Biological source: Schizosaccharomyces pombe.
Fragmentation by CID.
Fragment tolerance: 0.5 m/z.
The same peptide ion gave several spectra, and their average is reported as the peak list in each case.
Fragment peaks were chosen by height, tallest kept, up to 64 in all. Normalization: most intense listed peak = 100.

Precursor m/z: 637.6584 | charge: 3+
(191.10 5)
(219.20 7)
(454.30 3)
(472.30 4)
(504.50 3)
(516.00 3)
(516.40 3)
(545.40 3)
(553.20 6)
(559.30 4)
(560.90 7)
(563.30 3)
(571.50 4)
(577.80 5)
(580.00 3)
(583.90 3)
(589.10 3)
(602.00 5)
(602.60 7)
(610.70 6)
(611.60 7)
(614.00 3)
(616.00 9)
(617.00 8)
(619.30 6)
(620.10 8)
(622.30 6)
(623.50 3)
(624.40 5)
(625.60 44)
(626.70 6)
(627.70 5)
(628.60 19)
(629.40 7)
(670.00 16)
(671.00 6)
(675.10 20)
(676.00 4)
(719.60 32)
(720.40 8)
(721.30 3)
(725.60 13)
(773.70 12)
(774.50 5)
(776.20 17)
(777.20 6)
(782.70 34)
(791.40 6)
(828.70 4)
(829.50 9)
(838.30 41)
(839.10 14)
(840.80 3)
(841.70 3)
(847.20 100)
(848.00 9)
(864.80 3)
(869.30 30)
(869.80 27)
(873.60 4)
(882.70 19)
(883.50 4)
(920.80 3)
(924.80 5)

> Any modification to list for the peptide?
No reportable modification.

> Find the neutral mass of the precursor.
The calculation (m/z − 1.00728) × 3 returns 1909.953 Da.

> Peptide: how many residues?
The peptide has 16 residues.

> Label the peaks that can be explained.
191.10 = a2, 219.20 = b2, 504.50 = y8++, 563.30 = b5, 625.60 = y10++, 675.10 = y11++, 725.60 = y12++, 782.70 = y13++, 791.40 = b7, 847.20 = y14++, 869.30 = b15++, 882.70 = y15++

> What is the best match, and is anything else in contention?
FAENTVELYAEKVQNR (confident, 99%)

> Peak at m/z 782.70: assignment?
You are looking at y13++ at m/z 782.70, which corresponds to the last 13 residues (NTVELYAEKVQNR), charge 2+.

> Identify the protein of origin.
Small ribosomal subunit protein uS3 (rps3, O60128), residues 81 to 96.

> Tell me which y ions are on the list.
y8, y10, y11, y12, y13, y14 and y15.